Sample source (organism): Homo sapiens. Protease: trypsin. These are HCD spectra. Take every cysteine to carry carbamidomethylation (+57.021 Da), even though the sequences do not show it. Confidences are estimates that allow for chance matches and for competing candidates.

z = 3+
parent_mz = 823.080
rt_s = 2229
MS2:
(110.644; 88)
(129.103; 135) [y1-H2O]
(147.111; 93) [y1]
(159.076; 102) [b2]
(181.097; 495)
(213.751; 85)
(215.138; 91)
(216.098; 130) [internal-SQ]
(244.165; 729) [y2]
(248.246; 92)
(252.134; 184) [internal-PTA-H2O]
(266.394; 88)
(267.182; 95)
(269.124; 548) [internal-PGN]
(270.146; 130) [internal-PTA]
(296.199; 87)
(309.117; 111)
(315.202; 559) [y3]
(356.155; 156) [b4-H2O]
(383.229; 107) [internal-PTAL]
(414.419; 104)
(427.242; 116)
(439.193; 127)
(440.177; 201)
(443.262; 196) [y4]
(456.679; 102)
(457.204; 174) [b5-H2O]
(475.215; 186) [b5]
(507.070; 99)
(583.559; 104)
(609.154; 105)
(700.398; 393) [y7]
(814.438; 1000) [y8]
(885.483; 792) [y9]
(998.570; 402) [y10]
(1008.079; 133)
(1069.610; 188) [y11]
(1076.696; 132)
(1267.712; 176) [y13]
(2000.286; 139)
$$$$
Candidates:
- GTSQTPNASSPGNPTALANGTVQAPK as its M+1 isotope: 90%
Modified residues: none
Molecular formula: C102H168N32O39
Matched intensity: 71%
Protein match: Lysophospholipid acyltransferase LPCAT4 (LPCAT4, Q643R3)
Neutral mass: 2466.218 Da (M+1 peak)
Order not shown by the fragments: G1-T2, S3-T5, P6-N13, P14-T15, G20-V22